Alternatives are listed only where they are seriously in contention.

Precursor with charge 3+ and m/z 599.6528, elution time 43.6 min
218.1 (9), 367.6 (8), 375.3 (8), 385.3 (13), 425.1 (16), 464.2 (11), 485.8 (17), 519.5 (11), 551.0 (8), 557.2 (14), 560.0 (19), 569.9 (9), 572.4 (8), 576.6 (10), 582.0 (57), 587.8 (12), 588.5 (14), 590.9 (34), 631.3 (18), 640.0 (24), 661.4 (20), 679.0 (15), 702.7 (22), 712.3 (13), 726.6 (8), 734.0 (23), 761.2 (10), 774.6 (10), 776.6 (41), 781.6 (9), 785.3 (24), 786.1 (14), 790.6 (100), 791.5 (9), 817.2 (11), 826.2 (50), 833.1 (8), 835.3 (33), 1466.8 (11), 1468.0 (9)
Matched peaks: y2 +AK = 218.1, y6 = 661.4, y7 +L = 774.6, y13(2+) = 640.0, y15(2+) +GS = 712.3, y16(2+) +F = 785.3, y17(2+) +V = 835.3, b4 = 375.3, b16 = 1466.8, b16(2+) = 734.0, b17(2+) +L = 790.6, b18(2+) +A = 826.2, y5-18 = 572.4, y16-18(2+) = 776.6, b13-18(2+) = 560.0, b17-18(2+) = 781.6, y13-17(2+) or y13-18(2+) = 631.3
ID: GAVFGSGAFGTALAC[Carbamidomethyl]VLAK
Estimated confidence: 99%
Formula: C81H129N21O23S
Matched intensity: 55%
Cleavages seen: 9 of 18
Precursor neutral mass: 1795.937 Da
Stretches of unproven order: G1-A2, G5-S6, G7-A12, A14-V16

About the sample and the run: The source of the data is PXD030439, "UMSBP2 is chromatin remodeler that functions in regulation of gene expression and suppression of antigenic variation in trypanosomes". The sample under study is from Trypanosoma brucei. Cell lysate passed over TbUMSBP2 affinity column; high-salt eluates separated by SDS-PAGE, bands excised and trypsin-digested; peptides analysed by LC-MS/MS on LTQ Orbitrap. Recorded for this sample: material: cell lysate; treatment: affinity pull-down with TbUMSBP2 bait; extract: high-salt eluate, SDS-PAGE gel band, tryptic digest. Protein digestion was performed with trypsin. The spectra come from LTQ Orbitrap, and fragmentation was by CID. MS2 resolution: low (0.5 m/z tolerance).